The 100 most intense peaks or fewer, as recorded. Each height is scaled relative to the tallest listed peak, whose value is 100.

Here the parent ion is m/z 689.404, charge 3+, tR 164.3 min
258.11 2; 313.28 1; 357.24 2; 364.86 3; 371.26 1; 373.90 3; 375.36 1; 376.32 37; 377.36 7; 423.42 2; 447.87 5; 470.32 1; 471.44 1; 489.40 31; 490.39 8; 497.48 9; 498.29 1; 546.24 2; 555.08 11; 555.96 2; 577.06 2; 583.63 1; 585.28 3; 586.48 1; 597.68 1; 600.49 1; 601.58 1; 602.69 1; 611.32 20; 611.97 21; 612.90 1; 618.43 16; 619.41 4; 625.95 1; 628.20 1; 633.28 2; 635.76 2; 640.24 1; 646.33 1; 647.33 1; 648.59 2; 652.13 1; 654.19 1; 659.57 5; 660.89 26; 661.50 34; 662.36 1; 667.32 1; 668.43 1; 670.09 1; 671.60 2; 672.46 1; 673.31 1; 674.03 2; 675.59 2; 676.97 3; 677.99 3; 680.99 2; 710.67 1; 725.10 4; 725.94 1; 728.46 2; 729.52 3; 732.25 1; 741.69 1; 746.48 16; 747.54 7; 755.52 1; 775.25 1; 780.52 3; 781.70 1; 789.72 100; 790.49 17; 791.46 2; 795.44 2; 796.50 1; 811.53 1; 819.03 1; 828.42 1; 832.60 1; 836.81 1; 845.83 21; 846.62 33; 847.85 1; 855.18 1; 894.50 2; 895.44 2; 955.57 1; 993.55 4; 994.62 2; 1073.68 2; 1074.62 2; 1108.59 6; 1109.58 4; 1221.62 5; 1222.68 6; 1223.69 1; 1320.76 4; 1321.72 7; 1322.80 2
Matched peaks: y1 = 376.32, y2 = 489.40, y3 = 618.43, y4 = 746.48, y4 2+ = 373.90, y5 2+ = 423.42, b5 = 795.44, b7 = 993.55, b7 2+ = 497.48, b8 = 1108.59, b8 2+ = 555.08, b9 = 1221.62, b9 2+ = 611.32, b10 = 1320.76, b10 2+ = 660.89, b11 2+ = 725.10, b12 2+ = 789.72, b13 2+ = 845.83, y4-NH3 = 729.52, b12-H2O 2+ = 780.52, y1 isotope = 377.36, y2 isotope = 490.39, y3 isotope = 619.41, y4 isotope = 747.54, b5 isotope = 796.50, b7 isotope = 994.62, b8 isotope = 1109.58
Proposed peptides:
1. (tmt)-SFLAM(ox)VVDIVQELK(tmt) (prob. 99%)
Mods: a TMT 6/10/11-plex tag on the N-terminus, oxidation on M5 and a TMT 6/10/11-plex tag on K14
Elemental formula: C89[13C]8H162N18[15N]2O26S
Organism: Homo sapiens
Observed mass: 2065.190 Da

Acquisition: The material is from Homo sapiens. The proteins had been digested by trypsin. Precursors were fragmented using CID; instrument: Orbitrap Fusion Lumos. Expect fragment mass errors of up to 0.5 m/z.